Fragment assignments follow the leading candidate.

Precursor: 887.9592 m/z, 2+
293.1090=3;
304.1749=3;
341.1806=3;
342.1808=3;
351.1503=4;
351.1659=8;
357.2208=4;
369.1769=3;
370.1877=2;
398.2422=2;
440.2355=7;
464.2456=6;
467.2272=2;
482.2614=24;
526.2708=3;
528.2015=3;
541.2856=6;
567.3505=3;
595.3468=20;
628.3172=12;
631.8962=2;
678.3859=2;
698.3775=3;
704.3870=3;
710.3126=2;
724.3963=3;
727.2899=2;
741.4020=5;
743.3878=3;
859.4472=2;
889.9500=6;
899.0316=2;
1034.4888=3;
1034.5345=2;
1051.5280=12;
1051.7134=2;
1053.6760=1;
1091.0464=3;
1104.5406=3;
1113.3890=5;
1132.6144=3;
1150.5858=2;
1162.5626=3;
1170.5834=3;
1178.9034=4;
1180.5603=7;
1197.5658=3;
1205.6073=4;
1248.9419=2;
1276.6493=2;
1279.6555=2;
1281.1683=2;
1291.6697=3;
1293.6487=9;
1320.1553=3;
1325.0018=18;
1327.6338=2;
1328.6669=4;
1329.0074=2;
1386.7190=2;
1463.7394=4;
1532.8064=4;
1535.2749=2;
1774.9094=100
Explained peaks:
- y4+, 440.2355
- y5+, 541.2856
- y6+, 628.3172
- y7+, 741.4020
- y9+, 1051.5280
- y9++, 526.2708
- y11+, 1293.6487
- b4+, 369.1769
- b5+, 482.2614
- b6+, 595.3468
- b7+, 724.3963
- y10-H2O+, 1162.5626
- b4-H2O+, 351.1659
- b5-H2O+, 464.2456
- a4+, 341.1806
- a6+, 567.3505
- parent+, 1774.9094
What it could be:
1) [Glu->pyro-Glu]-EGLSILEYFISTHGAR, probability 0.75
Measured neutral mass: 1773.904 Da

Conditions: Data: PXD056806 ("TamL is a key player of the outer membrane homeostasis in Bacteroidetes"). Species of origin: Flavobacterium johnsoniae. Conditions of this sample: medium: CYE medium. Enzymatic digestion was performed using trypsin. Measured on timsTOF Pro.